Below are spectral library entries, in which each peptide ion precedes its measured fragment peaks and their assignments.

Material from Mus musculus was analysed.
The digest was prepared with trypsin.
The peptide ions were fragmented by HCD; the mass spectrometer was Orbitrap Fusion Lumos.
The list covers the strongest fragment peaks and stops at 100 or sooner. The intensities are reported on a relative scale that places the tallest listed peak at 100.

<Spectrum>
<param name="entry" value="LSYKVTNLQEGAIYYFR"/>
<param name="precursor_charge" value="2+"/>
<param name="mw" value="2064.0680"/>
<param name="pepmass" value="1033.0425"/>
<x>163.853 173.128 174.972 175.118 181.097 183.148 201.123 223.107 247.144 292.166 322.188 329.181 346.176 364.187 373.223 379.197 381.213 389.183 391.235 428.248 460.256 468.224 474.269 478.264 485.250 488.251 492.280 506.262 539.316 544.276 555.331 556.343 563.356 573.341 591.352 613.289 631.284 648.313 674.384 689.362 692.398 693.392 697.319 714.345 719.409 726.382 761.399 789.408 806.439 832.430 842.939 851.453 851.604 889.452 889.646 901.511 902.502 919.520 932.989 976.502 1000.484 1011.506 1015.510 1018.501 1024.030 1024.534 1030.550 1047.583 1128.543 1129.531 1146.327 1146.556 1146.803 1156.540 1176.607 1259.645 1259.943 1260.376 1287.669 1304.681 1319.635 1356.659 1373.690 1374.025 1374.673 1430.714 1431.686 1456.733 1457.714 1458.680 1474.374 1474.733 1475.079 1475.711 1555.788 1556.781 1573.802 1574.239 1701.899</x>
<I>3 2 1 6 1 1 3 2 2 21 4 1 10 2 1 4 1 1 2 1 1 1 2 2 8 1 8 1 1 1 1 1 3 13 25 2 1 14 3 2 7 2 1 2 1 1 7 2 4 4 2 11 1 27 1 2 2 5 5 3 2 2 2 23 5 7 2 2 3 6 3 44 3 2 2 27 3 2 1 2 3 4 34 4 17 4 2 3 6 3 6 100 8 54 3 4 58 7 6</I>
<ion>"" "a2" "" "y1" "" "" "b2" "" "" "int YK" "y2" "int TNL" "b3-H2O" "b3" "" "int SYK" "" "" "int YKV" "int VTNL" "" "y3-NH3" "b4-H2O" "int SYKV" "y3" "" "b4" "" "" "" "" "" "a5" "b5-H2O" "b5" "" "y4-NH3" "y4" "b6-H2O" "" "b6" "" "" "" "" "" "y5" "b7-NH3" "b7" "y6" "y14-NH3^2+" "y14^2+" "" "y7" "" "b8-H2O" "b8-NH3" "b8" "y15^2+" "y16^2+" "y8-H2O" "" "" "y8" "precursor-H2O^2+" "precursor-NH3^2+" "b9-NH3" "b9" "y9-H2O" "y9-NH3" "" "y9" "" "" "" "y10" "" "" "b12-NH3" "b12" "" "y11-NH3" "y11" "" "" "" "" "y12-H2O" "y12-NH3" "" "" "y12" "" "" "y13-H2O" "y13-NH3" "y13" "" "y14"</ion>
</Spectrum>
Est. probability: 0.99

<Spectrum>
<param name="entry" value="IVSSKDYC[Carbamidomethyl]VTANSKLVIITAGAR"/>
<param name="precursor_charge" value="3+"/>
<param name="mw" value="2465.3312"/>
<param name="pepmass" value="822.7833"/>
<x>159.091 175.118 185.164 210.025 213.159 216.134 225.124 242.150 254.150 270.180 299.172 303.173 374.216 384.262 398.241 412.256 418.194 439.128 475.262 588.347 593.803 701.437 752.068 785.090 800.505 810.623 810.819 833.923 837.478 840.364 860.304 861.306 913.592 919.011 919.506 955.939 976.521 985.509 1041.075 1041.647 1042.680 1046.376 1047.383 1084.587 1119.598 1121.519 1127.599 1128.629 1129.724 1133.418 1134.415 1224.607 1232.486 1233.489 1234.264 1242.751 1313.787 1402.638 1403.601 1414.845</x>
<I>9 14 61 9 33 17 13 45 9 10 56 11 10 21 11 18 9 12 26 48 9 72 23 16 95 11 20 10 13 14 36 44 97 17 25 11 44 17 18 17 13 19 38 21 12 19 52 55 13 45 100 12 33 92 10 26 15 20 80 22</I>
<ion>"" "y1" "a2" "" "b2" "" "" "" "" "" "" "y3" "y4" "" "" "" "int SSKD" "int DYC[Carbamidomethyl]" "y5" "y6" "" "y7" "y21^3+" "y22^3+" "y8" "" "" "b15^2+" "y16^2+" "" "" "" "y9" "y17^2+" "y17^2+ iso1" "" "y18^2+" "" "" "" "" "" "" "" "" "" "y21^2+" "" "" "" "" "b11" "" "" "" "y12" "y13" "" "" "y14"</ion>
</Spectrum>
Est. probability: 0.99

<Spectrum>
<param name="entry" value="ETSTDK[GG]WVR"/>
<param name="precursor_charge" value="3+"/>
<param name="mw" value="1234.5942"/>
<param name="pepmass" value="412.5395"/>
<x>115.050 116.071 120.081 129.102 136.075 140.070 141.102 143.082 147.112 159.092 161.092 167.081 171.076 175.118 185.092 189.087 195.076 213.086 222.124 274.187 301.143 323.196 352.201 380.706 383.155 431.232 460.268 588.371 702.406 817.426</x>
<I>12 13 11 18 14 23 11 10 13 24 10 10 10 52 21 10 11 13 11 57 11 19 11 12 10 11 100 9 11 18</I>
<ion>"" "" "" "" "" "" "" "" "" "W immonium" "int TS-CO" "" "int TS-H2O" "y1" "" "int TS" "" "b2-H2O" "y3-NH3^2+" "y2" "" "" "" "" "" "" "y3" "" "y4" "y5"</ion>
</Spectrum>
Est. probability: 0.99